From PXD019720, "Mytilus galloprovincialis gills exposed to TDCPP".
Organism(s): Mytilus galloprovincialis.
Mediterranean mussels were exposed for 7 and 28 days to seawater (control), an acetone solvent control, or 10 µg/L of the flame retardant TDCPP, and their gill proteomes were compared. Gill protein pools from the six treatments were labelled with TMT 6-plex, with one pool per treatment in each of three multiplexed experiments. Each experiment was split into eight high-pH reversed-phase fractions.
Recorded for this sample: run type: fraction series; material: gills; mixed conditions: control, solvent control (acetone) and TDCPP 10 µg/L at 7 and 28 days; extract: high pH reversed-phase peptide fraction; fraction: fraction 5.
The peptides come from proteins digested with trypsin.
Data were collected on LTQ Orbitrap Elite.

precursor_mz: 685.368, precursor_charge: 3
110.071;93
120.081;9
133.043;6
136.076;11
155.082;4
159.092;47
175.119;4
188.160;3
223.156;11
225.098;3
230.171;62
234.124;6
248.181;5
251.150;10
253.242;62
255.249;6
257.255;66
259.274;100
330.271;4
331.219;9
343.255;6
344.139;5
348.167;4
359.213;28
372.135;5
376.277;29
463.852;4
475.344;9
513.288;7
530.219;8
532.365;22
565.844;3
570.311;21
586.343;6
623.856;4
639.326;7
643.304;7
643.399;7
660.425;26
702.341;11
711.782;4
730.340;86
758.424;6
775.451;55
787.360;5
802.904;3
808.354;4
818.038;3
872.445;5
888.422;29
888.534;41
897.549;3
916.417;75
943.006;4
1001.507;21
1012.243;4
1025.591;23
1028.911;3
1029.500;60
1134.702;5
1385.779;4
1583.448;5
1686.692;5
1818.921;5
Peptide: (tmt)-EPGGC(cam)WLHLDQGVK(tmt)
How sure: very high, 99%
Next best: none found
Mods: a TMT 6/10/11-plex tag on the N-terminus, carbamidomethylation on C5 and a TMT 6/10/11-plex tag on K14 | Monoisotopic mass: 2053.0821 Da | Explained intensity: 67% | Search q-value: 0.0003 | From protein: Uncharacterized protein (MGAL_10B074170, A0A8B6G3A9) | Protein positions: 108-121
Marked peaks: {"Imm-H": 110.071, "b5": 730.340, "b6": 916.417, "whole tag": 230.171, "b7": 1029.500, "y5": 775.451, "Imm-W": 159.092, "y6": 888.534, "y1": 376.277, "a6": 888.422, "b1": 359.213, "y4": 660.425, "y7": 1025.591, "y3": 532.365, "b4": 570.311, "a7": 1001.507, "int LH-CO": 223.156, "a5": 702.341, "int LH": 251.150, "y2": 475.344, "a1": 331.219, "b3": 513.288, "y4-NH3": 643.399, "y5-NH3": 758.424, "Imm-C(cam)": 133.043, "int PGGC(cam)": 372.135, "int PG": 155.082}